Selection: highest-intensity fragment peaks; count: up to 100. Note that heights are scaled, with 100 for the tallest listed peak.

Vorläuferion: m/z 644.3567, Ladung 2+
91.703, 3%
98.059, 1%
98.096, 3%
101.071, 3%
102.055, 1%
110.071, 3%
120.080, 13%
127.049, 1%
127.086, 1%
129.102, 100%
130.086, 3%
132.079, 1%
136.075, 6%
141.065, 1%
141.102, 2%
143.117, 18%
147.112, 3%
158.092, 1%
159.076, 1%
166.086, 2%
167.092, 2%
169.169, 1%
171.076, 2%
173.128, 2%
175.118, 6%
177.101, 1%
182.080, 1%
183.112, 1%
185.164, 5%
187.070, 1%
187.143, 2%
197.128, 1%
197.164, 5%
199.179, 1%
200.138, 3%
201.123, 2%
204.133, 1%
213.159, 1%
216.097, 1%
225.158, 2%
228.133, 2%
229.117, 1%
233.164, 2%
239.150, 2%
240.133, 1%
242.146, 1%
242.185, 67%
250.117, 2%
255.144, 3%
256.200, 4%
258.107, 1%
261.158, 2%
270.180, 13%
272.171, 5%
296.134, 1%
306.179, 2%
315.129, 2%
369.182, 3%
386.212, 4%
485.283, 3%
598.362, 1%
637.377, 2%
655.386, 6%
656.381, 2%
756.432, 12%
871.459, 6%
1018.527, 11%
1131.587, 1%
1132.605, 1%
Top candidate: (+57.02)-VLFDTGLVNPR (fair)
Neutral mass: 1286.699 Da
Fragment assignments: y1 175.118; y2 272.171; y3 386.212; y4 485.283; y5 598.362; y6 655.386; y7 756.432; y8 871.459; y9 1018.527; b2 270.180; y1-NH3 158.092; y2-NH3 255.144; y3-NH3 369.182; a1 129.102; a2 242.185; TG-H2O internal 141.065; TG internal 159.076; LV-CO internal 185.164; LV internal 213.159; LF-CO internal 233.164; LF internal 261.158; imm(F) 120.080

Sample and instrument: The enzyme used for digestion was trypsin. Dissociation method: HCD.